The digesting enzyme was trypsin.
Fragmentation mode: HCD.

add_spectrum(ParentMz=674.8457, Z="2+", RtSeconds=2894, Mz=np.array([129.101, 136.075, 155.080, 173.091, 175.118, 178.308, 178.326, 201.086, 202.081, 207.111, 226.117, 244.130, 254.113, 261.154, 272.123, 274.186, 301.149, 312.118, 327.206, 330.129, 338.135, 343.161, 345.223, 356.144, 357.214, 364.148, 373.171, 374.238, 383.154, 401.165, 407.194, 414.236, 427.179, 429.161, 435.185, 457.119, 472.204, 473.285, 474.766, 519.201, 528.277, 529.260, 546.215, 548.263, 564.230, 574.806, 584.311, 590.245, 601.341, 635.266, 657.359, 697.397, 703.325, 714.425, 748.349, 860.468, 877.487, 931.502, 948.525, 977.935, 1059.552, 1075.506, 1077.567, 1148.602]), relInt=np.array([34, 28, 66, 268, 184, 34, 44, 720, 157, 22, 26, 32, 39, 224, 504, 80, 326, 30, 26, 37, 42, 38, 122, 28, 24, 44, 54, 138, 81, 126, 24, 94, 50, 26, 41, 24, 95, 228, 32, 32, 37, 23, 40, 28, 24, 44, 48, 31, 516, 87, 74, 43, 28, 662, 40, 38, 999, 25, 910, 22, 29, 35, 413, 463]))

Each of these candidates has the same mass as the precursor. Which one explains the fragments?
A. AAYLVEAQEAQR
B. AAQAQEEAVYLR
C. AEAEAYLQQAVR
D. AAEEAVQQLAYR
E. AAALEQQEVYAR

Candidate C. Matched ions (b and y): 1 for A, 1 for B, 19 for C, 8 for D and 3 for E.

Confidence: 99%
Interpreted peaks:
  136.075 immonium Y
  173.091 a2
  175.118 y1
  201.086 b2
  244.130 a3
  254.113 b3-H2O
  272.123 b3
  274.186 y2
  312.118 int EAE-H2O
  330.129 int EAE
  345.223 y3
  364.148 int EAY
  373.171 a4
  383.154 b4-H2O
  401.165 b4
  435.185 int AEAY
  472.204 b5
  473.285 y4
  474.766 y8(2+)
  574.806 y10(2+)
  584.311 y5-NH3
  601.341 y5
  635.266 b6
  697.397 y6-NH3
  714.425 y6
  748.349 b7
  860.468 y7-NH3
  877.487 y7
  931.502 y8-NH3
  948.525 y8
  1059.552 y9-H2O
  1075.506 b10
  1077.567 y9
  1148.602 y10